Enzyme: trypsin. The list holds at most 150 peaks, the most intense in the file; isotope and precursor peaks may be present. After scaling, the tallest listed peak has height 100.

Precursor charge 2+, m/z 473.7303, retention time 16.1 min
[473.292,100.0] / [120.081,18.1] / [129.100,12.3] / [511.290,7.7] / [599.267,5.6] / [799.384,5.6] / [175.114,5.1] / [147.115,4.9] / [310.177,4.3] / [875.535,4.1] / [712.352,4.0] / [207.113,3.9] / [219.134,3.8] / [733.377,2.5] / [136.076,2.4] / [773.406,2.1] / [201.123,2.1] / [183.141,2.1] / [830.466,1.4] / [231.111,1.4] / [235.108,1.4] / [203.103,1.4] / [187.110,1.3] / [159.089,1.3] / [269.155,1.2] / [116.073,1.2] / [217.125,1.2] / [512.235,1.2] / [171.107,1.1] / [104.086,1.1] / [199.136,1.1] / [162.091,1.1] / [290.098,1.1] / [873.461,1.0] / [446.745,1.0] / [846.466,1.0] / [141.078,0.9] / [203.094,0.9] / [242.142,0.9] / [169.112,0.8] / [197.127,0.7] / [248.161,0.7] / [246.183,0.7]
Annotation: [(147.115, "y1"), (310.177, "y2"), (512.235, "y4"), (599.267, "y5"), (712.352, "y6"), (799.384, "y7"), (235.108, "b2"), (207.113, "a2"), (201.123, "int SI"), (290.098, "int SSD"), (120.081, "F immonium"), (136.076, "Y immonium")]
Putative peptide: FSISSDYK 99%
Modified residues: none; Chemical formula: C43H63N9O15; Theoretical neutral mass: 945.4444 Da; Error: +1.8 ppm; Share of listed intensity explained: 25%; Backbone bonds with an ion: 6 of 7; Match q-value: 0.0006; Precursor neutral mass: 945.446 Da; Order not shown by the fragments: S5-D6